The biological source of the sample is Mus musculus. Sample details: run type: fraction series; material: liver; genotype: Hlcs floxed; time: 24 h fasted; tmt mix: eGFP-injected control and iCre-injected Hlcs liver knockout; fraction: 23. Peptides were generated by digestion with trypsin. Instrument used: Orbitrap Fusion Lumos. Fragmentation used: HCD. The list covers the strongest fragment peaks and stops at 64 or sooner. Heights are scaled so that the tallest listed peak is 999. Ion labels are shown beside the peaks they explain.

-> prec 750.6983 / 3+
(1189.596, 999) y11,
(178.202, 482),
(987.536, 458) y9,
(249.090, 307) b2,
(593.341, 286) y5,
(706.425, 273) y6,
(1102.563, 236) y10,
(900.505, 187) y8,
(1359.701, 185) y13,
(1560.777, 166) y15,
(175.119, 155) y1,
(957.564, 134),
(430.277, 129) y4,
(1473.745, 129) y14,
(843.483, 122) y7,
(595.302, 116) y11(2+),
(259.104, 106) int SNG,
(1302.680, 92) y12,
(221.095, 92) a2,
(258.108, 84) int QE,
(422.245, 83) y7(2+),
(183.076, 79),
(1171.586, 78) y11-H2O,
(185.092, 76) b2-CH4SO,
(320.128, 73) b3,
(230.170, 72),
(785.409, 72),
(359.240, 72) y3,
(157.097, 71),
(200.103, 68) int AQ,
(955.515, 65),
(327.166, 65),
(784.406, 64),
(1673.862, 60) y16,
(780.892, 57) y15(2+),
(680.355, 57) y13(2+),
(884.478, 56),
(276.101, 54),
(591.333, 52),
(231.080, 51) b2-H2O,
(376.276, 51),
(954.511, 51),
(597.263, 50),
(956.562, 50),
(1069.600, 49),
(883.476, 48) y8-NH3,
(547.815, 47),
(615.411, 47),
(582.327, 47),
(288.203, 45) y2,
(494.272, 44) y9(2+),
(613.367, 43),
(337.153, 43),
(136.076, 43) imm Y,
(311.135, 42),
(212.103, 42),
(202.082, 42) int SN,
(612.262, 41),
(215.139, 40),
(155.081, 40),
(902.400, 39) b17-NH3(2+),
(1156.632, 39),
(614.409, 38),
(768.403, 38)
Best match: M(ox)TAQELSNGISDSGHLYAALR
P(correct): 0.99
Next best: -
PTMs: oxidation on M1; Molecular formula: C94H152N28O34S; Intensity explained: 71%; Cleavages seen: 18 of 20; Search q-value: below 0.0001; Organism: Mus musculus